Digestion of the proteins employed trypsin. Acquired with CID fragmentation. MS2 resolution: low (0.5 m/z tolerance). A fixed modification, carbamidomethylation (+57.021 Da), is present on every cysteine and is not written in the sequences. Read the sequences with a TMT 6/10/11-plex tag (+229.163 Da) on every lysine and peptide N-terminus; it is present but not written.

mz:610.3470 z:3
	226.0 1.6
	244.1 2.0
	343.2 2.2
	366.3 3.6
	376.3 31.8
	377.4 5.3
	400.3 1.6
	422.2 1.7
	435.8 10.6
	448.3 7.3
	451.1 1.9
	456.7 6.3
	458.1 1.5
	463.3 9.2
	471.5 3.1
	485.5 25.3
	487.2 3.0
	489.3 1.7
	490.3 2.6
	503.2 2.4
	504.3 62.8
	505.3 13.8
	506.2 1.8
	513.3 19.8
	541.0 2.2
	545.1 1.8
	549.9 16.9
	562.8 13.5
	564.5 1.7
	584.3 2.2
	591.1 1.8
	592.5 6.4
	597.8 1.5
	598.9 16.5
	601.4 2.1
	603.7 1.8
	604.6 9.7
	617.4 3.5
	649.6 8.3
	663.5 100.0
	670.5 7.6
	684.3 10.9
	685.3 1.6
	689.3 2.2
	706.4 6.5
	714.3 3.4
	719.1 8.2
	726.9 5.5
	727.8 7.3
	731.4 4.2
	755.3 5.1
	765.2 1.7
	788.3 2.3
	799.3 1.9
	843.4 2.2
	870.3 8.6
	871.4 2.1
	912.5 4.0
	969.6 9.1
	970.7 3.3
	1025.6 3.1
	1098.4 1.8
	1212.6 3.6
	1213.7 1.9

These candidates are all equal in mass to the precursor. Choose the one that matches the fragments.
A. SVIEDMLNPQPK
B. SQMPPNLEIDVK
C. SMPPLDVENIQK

The peptide is SMPPLDVENIQK (C).

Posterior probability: 99%
Interpreted peaks: y1 (376.3), y2 (504.3), y3 (617.4), y4 (731.4), y4²⁺ (366.3), b2 (448.3), b6²⁺ (435.8), b7 (969.6), b7²⁺ (485.5), b8²⁺ (549.9), b9 (1212.6), b10²⁺ (663.5), b8-H2O²⁺ (541.0), precursor-H2O³⁺ (604.6), y1 13C (377.4), y2 13C (505.3), b7 13C (970.7), b9 13C (1213.7)